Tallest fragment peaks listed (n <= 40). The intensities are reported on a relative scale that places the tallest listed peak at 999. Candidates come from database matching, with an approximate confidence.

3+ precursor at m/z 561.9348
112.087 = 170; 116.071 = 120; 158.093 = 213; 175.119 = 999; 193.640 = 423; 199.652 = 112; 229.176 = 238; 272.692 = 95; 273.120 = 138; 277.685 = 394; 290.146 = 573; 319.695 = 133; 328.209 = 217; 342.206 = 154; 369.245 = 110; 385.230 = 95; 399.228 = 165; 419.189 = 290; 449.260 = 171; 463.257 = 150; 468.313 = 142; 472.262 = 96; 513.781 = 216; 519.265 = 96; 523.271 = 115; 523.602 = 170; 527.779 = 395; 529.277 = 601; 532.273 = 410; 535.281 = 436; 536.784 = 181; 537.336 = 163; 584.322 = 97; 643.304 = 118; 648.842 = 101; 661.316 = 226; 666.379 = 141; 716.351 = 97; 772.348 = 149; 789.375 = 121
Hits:
- (+229.16)-RVS(+79.97)ENQEIEDR, very high, 99%
Chemical formula: C62[13C]4H112N20[15N]O28P
Theoretical neutral mass: 1682.7828 Da
Precursor mass error: -0.1 ppm
Matched intensity: 67%
Backbone bonds with an ion: 7 of 10
Protein: Nuclear cap-binding protein subunit 1 (Cbp80, Q7K4N3)
Protein positions: 23-33
Species: Drosophila melanogaster
Measured neutral mass: 1682.783 Da
Labelled peaks: 112.09: immonium R-NH3; 158.09: y1-NH3; 175.12: y1; 193.64: b1++; 273.12: y2-NH3; 277.69: b3-H3PO4++; 290.15: y2; 342.21: b4-H3PO4++; 399.23: b5-H3PO4++; 419.19: y3; 463.26: b6-H3PO4++; 468.31: b2-NH3; 527.78: b7-H3PO4++; 529.28: parent-H3PO4+++; 532.27: y4; 584.32: b8-H3PO4++; 643.30: y5-H2O; 648.84: b9-H3PO4++; 661.32: y5; 772.35: y6-NH3; 789.38: y6

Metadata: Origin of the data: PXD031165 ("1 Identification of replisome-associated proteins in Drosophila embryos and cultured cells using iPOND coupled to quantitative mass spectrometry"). The sample analysed here came from Drosophila melanogaster. Digest: trypsin. The peptide ions were fragmented by HCD.